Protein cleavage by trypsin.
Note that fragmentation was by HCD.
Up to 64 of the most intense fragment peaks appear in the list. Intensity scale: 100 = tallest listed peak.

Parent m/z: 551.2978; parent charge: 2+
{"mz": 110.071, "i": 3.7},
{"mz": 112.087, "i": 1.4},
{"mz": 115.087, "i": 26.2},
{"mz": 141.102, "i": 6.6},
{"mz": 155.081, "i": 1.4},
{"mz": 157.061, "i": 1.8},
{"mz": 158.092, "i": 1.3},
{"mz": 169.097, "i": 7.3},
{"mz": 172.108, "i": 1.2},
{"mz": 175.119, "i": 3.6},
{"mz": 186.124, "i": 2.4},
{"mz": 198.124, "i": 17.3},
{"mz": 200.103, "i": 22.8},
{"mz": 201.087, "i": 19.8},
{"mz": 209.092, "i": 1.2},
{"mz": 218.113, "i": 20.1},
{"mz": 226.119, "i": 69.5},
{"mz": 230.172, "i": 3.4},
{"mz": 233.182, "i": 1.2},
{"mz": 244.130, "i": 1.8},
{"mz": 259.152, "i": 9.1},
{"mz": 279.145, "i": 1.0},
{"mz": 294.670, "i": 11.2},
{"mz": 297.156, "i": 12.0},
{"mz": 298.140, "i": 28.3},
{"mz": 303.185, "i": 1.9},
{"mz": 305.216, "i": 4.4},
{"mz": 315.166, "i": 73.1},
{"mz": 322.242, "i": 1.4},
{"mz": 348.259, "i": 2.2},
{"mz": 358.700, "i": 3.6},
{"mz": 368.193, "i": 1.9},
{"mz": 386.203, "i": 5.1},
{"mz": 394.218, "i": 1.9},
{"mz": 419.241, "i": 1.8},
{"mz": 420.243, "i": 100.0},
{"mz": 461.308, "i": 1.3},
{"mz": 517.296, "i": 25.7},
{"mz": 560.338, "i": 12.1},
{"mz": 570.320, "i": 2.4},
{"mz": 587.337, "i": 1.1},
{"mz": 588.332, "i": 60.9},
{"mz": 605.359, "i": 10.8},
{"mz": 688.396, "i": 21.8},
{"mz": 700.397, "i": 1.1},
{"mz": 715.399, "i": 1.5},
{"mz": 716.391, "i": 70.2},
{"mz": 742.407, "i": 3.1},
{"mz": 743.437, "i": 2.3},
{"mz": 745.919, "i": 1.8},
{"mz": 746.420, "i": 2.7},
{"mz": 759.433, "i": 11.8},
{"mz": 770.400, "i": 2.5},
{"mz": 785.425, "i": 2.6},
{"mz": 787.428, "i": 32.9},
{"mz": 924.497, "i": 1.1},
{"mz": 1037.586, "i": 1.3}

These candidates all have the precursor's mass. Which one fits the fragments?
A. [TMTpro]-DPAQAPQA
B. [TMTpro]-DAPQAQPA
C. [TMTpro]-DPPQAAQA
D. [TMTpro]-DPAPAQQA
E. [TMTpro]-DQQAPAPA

[TMTpro]-DPAQAPQA, candidate A. Counting the matched b and y ions gives 8 for A, 6 for B, 4 for C, 4 for D and 1 for E.

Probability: 0.99
Peak annotations: 218.113 -> y2; 315.166 -> y3; 386.203 -> y4; 420.243 -> b1; 517.296 -> b2; 588.332 -> b3; 716.391 -> b4; 787.428 -> b5; 200.103 -> y2-18; 201.087 -> y2-17; 297.156 -> y3-18; 298.140 -> y3-17; 368.193 -> y4-18; 570.320 -> b3-18; 770.400 -> b5-17; 560.338 -> a3; 688.396 -> a4; 759.433 -> a5; 141.102 -> internal PA-28; 169.097 -> internal PA; 198.124 -> internal PQ-28; 226.119 -> internal PQ; 305.216 -> cleaved tag